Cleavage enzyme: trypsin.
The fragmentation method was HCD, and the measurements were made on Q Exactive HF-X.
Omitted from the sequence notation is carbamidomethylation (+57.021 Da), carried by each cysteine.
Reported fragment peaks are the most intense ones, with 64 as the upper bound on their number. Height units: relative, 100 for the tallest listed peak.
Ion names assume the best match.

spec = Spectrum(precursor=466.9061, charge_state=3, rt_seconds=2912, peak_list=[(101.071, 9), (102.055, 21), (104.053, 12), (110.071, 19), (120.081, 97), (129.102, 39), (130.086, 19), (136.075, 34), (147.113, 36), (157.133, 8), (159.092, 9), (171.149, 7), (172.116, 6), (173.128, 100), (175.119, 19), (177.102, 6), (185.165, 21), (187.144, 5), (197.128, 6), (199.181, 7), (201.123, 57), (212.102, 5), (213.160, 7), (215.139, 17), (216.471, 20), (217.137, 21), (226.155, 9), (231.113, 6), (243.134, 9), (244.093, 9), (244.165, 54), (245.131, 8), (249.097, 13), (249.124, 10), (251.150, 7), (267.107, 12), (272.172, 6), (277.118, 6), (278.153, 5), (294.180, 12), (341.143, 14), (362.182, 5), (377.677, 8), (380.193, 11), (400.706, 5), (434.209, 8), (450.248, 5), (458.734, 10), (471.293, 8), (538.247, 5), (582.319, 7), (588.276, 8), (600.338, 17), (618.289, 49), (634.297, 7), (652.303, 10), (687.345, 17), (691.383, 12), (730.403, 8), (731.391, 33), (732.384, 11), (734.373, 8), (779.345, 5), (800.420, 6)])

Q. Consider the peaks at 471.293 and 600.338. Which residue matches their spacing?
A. The two peaks differ by 129.045; this matches glutamate (E), residue mass 129.043.

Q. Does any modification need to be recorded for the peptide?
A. No modification to report.

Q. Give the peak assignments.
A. 147.11 -> y1 +K, 244.17 -> y2 +P, 471.29 -> y4 +NL, 600.34 -> y5 +E, 267.11 -> b2 +EH, 380.19 -> b3 +I, 652.30 -> b6 +TNG, 129.10 -> y1-H2O, 130.09 -> y1-NH3, 226.16 -> y2-H2O, 582.32 -> y5-H2O, 249.10 -> b2-H2O, 362.18 -> b3-H2O, 634.30 -> b6-H2O, 618.29 -> b11-NH3++, 102.06 -> a1, 110.07 -> Imm-H, 120.08 -> Imm-F

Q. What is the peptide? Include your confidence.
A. EHITNGFENLPK
Probability correct: 99%
Competing matches: none found

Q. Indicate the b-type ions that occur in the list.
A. b2, b3 and b6.

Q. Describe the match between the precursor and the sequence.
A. Against the calculated m/z of 466.9053, the error is +1.8 ppm.

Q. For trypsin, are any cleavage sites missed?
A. None were missed.

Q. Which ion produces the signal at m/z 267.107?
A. At m/z 267.107: b2, corresponding to the first 2 residues (EH), charge 1+.